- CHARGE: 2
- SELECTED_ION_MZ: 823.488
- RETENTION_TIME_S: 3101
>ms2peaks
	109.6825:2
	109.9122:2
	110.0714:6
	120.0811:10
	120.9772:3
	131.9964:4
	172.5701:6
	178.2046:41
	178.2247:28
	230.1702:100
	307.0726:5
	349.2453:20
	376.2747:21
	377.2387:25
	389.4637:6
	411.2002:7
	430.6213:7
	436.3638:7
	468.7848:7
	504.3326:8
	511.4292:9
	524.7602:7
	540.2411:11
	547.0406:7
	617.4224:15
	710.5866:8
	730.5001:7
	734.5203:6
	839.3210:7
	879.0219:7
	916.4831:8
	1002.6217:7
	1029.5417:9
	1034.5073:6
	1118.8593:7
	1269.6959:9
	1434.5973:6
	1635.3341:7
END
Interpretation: (+229.16)-FPANQEILQK(+229.16)
P(correct): 0.99
Explained intensity: 52%; Cleavages seen: 5 of 9; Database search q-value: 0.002; Source protein: Adenylosuccinate synthetase isozyme 1 (Adss1, P28650); Protein positions: 389-398; Protein's organism: Mus musculus; Termini: one end was not made by the enzyme
Ion assignments: cleaved tag 230.1702, b1 377.2387, y1 376.2747, a1 349.2453, y3 617.4224, int. PANQE 540.2411, imm. F 120.0811, b7 1029.5417, y2 504.3326, b6 916.4831, y4 730.5001, int. PANQ 411.2002

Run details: Source organism: Mus musculus. Protease: trypsin. The spectra come from LTQ Orbitrap Elite, and fragmentation was by HCD.